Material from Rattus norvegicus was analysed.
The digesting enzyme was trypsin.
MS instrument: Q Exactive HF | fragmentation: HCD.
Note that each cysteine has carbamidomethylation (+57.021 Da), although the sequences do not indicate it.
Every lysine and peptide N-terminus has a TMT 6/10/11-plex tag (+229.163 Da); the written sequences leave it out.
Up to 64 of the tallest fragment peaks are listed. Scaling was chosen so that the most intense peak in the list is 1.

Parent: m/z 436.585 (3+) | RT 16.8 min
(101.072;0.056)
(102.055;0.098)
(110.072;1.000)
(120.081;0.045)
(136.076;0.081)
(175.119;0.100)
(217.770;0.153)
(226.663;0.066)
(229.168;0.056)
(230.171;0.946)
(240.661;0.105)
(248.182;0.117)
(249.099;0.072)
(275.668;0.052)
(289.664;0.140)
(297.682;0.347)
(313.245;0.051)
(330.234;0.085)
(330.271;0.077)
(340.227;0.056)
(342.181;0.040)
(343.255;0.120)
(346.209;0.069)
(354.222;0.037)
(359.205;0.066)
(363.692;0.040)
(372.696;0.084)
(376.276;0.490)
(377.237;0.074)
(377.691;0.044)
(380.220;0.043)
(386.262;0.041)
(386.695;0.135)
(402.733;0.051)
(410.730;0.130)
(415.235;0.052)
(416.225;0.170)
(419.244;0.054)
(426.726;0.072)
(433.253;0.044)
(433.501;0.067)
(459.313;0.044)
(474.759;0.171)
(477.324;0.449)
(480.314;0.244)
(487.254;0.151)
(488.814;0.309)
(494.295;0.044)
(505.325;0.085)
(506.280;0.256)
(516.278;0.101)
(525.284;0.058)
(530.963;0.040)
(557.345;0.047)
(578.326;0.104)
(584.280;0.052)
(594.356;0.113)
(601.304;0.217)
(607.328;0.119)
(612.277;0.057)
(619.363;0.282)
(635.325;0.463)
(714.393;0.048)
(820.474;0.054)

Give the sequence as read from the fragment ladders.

A neutral mass of 1306.733 Da follows from the precursor at m/z 436.585 with charge 3+.

y series read C-terminus first; origin at water plus a proton (19.018):
y1 175.119: +156.101 = R
y3 359.205: +184.086 = a gap (could be P + S, in either order)
y4 416.225: +57.020 = G
y6 601.304: +185.079 = a gap (could be A + N, or G + Q, in either order)
y7 714.393: +113.089 = L/I
Gap from the last y ion to MH+: 593.35 = an open gap

b ladder, read from the N-terminal end, beginning with a proton (1.007):
b1 343.255: +342.248 = L/I with the terminal +229.16
b2 480.314: +137.059 = H
b3 594.356: +114.042 = N

Partial sequence: LHNL[185.079]G[184.086]R. Leu and Ile weigh the same, so both are written L.

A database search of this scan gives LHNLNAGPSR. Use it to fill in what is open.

185.079: NA, 185.080 by calculation
184.086: PS, 184.085 by calculation
The peptide's calculated mass is 1306.731 Da.

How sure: 99%
Interpreted peaks: 110.072: imm. H, 175.119: y1+, 230.171: cleaved tag, 240.661: b2++, 297.682: b3++, 342.181: y3-NH3+, 343.255: b1+, 354.222: b4++, 359.205: y3+, 402.733: b5-NH3++, 416.225: y4+, 480.314: b2+, 584.280: y6-NH3+, 594.356: b3+, 601.304: y6+, 714.393: y7+